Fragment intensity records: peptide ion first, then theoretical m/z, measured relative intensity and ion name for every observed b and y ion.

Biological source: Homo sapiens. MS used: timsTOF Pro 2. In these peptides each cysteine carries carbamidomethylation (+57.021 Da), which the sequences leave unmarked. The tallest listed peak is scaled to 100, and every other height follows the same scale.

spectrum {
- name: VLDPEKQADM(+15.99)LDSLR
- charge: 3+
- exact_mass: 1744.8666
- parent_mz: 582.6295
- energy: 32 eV
288.203|63 y2, 490.262|73 y4
603.346|63 y5, 686.327|86 b12 2+
709.851|68 y12 2+, 767.364|100 y13 2+
936.445|65 y8, 1064.504|56 y9
1321.642|47 y11
}

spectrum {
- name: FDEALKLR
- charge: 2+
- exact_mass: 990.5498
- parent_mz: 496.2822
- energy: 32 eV
263.103|38 b2, 288.203|40 y2
392.145|37 b3, 416.298|40 y3
463.182|51 b4, 529.382|33 y4
600.419|73 y5, 704.361|39 b6
729.462|34 y6, 817.445|13 b7
844.489|100 y7
}

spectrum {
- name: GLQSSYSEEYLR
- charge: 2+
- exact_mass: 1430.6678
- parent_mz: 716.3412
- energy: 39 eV
299.171|100 b3, 386.203|71 b4
451.266|62 y3, 580.309|45 y4
709.352|38 y5, 796.384|59 y6
959.447|32 y7, 1046.479|71 y8
1133.511|32 y9, 1261.570|30 y10
}